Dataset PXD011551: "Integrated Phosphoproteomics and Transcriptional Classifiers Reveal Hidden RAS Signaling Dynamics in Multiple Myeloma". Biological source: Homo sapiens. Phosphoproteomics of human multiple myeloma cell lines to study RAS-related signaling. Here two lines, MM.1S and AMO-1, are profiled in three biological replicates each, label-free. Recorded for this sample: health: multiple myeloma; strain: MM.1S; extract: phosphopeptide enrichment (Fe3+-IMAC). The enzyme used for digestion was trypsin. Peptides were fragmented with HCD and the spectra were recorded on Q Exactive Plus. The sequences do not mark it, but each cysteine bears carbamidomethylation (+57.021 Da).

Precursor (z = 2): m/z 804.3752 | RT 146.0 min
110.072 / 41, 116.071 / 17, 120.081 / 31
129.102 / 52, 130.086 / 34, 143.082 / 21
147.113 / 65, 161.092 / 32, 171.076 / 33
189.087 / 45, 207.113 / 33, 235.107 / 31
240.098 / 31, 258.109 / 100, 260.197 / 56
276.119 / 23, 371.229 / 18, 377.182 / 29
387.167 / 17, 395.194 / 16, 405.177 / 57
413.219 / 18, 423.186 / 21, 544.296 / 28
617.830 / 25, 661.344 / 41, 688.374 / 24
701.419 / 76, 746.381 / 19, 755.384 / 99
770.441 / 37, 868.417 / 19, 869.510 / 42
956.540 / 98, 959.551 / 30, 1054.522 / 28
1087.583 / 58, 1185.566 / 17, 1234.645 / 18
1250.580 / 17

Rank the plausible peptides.
STSFMSVS(ph)PSKEIK
Posterior probability: 95%
Close rivals: STSFMSVSPS(ph)KEIK (confidence 5%)
These differ only in where the modification sits.

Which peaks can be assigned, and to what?
258.109 is b3-H2O | 755.384 is precursor-H3PO4 2+ | 956.540 is y9-H3PO4 | 701.419 is y6 | 147.113 is y1 | 1087.583 is y10-H3PO4 | 405.177 is b4-H2O | 260.197 is y2 | 129.102 is y1-H2O | 189.087 is b2 | 869.510 is y8-H3PO4 | 661.344 is y12-H3PO4 2+ | 770.441 is y7-H3PO4 | 130.086 is y1-NH3 | 171.076 is b2-H2O | 207.113 is internal SF-CO | 161.092 is a2 | 235.107 is internal SF | 120.081 is imm. F | 544.296 is y10-H3PO4 2+ | 1054.522 is y9 | 617.830 is y11-H3PO4 2+ | 276.119 is b3 | 423.186 is b4 | 868.417 is y7 | 371.229 is y3-H2O | 1234.645 is y11-H3PO4 | 1185.566 is y10 | 1250.580 is b12-H3PO4 | 395.194 is a4

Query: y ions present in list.
y1, y2, y6, y7, y9 and y10.